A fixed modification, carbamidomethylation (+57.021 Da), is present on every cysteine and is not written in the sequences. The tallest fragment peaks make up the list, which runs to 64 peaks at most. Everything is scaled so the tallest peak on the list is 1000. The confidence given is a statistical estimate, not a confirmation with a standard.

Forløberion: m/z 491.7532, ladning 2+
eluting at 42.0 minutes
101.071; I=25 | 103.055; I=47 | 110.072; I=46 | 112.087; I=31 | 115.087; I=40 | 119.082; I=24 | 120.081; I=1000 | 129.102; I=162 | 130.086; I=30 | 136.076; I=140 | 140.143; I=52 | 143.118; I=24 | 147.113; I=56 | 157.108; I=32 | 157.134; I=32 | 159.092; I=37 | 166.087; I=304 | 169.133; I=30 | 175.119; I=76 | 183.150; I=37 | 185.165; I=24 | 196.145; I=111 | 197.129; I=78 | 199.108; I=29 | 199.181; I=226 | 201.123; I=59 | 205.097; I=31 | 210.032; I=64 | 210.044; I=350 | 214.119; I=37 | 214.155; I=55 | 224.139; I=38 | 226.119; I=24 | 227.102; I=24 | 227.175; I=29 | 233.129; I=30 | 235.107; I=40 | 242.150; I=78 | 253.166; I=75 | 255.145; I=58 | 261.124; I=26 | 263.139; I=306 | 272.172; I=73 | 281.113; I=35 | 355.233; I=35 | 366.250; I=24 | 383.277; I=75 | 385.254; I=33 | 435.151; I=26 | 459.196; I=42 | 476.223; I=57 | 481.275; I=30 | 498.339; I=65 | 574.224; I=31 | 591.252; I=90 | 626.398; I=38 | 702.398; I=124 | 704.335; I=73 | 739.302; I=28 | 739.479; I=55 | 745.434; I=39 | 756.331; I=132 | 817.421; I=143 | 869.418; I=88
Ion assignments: 166.087 -> y1; 281.113 -> y2; 756.331 -> y6; 869.418 -> y7; 227.175 -> b2; 383.277 -> b3; 702.398 -> b6; 817.421 -> b7; 435.151 -> y4-H2O; 739.302 -> y6-NH3; 366.250 -> b3-NH3; 199.181 -> a2; 205.097 -> internal FG; 476.223 -> internal RFGD; 112.087 -> R-NH3 immonium; 120.081 -> F immonium
Matches: {"IIRFGDDF": "fairly high"}
Elemental formula: C46H67N11O13; Precursor error: -0.1 ppm; Matched intensity: 44%; Cleavages seen: 5 of 7; Neutral mass: 981.492 Da

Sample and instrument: Derived from Macrostomum lignano. Sample details: strain: DV1. The enzyme used for digestion was trypsin. Mass spectrometer Q Exactive, fragmentation HCD.